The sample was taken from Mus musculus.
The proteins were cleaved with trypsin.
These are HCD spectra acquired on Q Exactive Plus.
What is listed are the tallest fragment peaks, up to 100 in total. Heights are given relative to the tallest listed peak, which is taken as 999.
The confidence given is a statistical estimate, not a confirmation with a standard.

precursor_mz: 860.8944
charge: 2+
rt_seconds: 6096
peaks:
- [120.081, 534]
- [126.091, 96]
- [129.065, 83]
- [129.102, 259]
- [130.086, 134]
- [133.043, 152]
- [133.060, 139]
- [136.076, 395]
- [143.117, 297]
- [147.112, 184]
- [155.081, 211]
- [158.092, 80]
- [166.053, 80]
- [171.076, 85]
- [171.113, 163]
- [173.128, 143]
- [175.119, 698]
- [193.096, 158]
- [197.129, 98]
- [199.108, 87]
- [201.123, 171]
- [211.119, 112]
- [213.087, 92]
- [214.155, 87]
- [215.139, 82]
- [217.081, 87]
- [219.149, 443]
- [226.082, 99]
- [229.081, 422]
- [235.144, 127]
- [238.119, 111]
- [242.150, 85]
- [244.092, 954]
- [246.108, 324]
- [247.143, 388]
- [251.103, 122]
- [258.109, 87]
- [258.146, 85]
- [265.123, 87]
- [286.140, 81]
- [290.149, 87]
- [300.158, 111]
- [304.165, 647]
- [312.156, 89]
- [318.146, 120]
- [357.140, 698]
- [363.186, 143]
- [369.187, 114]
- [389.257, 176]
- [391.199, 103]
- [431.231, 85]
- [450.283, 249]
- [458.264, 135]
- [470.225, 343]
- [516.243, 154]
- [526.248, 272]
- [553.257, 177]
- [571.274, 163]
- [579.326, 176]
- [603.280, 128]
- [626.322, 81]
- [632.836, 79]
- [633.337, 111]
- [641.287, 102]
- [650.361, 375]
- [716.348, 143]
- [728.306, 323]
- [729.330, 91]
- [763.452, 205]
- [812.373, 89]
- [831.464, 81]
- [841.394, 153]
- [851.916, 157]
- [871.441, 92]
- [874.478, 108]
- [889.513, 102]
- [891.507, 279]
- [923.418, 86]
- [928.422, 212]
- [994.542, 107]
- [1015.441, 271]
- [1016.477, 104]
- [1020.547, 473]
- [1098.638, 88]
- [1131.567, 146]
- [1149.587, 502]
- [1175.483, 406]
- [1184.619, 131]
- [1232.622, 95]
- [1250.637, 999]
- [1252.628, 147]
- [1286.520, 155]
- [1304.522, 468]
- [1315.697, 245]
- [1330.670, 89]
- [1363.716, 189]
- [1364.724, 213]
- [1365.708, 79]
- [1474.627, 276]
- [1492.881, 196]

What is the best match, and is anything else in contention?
{"VFGIEC[Carbamidomethyl]SSISDYSEK": "very strong, 99%"}

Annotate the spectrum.
147.112,y1
363.186,y3
526.248,y4
728.306,y6
841.394,y7
928.422,y8
1015.441,y9
1175.483,y10
1304.522,y11
1474.627,y13
247.143,b2
304.165,b3
129.102,y1-H2O
130.086,y1-NH3
258.146,y2-H2O
1286.520,y11-H2O
219.149,a2
120.081,imm F
133.043,imm C(cam)
136.076,imm Y

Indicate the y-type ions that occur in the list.
y1, y3, y4, y6, y7, y8, y9, y10, y11 and y13.

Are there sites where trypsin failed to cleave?
Count: 0.